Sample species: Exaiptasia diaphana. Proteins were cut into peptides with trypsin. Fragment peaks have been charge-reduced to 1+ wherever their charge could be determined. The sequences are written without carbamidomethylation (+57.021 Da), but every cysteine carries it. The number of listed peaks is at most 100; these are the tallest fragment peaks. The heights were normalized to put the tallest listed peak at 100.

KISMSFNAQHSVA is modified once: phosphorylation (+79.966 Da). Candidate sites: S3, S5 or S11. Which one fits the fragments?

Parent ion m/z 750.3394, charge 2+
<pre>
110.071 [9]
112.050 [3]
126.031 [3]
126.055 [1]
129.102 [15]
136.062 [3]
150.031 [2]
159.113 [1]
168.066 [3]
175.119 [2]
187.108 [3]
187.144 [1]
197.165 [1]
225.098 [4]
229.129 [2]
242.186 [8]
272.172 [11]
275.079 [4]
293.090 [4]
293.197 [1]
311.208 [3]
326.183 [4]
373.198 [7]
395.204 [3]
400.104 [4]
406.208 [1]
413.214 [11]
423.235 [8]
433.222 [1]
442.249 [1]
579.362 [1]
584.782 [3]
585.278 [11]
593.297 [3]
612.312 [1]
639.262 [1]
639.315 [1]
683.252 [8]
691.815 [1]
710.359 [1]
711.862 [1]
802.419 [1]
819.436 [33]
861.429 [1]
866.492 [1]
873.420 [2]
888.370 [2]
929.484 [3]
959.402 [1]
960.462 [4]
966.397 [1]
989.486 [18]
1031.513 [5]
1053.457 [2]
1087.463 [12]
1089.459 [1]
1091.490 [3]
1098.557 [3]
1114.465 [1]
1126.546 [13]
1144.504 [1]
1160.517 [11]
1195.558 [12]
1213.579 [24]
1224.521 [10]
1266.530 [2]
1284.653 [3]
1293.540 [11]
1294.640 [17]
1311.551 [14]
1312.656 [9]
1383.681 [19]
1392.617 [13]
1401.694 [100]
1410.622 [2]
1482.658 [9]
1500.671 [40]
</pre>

Take y9+ at 960.462 and y10+ at 1091.490: this evidence fits S3 and not S5. Fits S3, not S11: y4+ at 413.214, b9+ at 1087.463 and b10+ at 1224.521. The site is S3, that is, KIS(ph)MSFNAQHSVA.

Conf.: 98%
Explained peaks: [(413.214, "y4+"), (612.312, "y6+ +AQ"), (873.420, "y8+ +FN"), (960.462, "y9+ +S"), (1091.490, "y10+ +M"), (242.186, "b2+ +KI"), (888.370, "b7+"), (959.402, "b8+ +A"), (1087.463, "b9+ +Q"), (1224.521, "b10+ +H"), (1311.551, "b11+ +S"), (1410.622, "b12+ +V"), (395.204, "y4-H2O+"), (1160.517, "y11-H3PO4+"), (311.208, "b3-H3PO4+"), (442.249, "b4-H3PO4+"), (861.429, "b8-H3PO4+"), (989.486, "b9-H3PO4+"), (1126.546, "b10-H3PO4+"), (1213.579, "b11-H3PO4+"), (1293.540, "b11-H2O+"), (1312.656, "b12-H3PO4+"), (1392.617, "b12-H2O+"), (110.071, "immonium H")]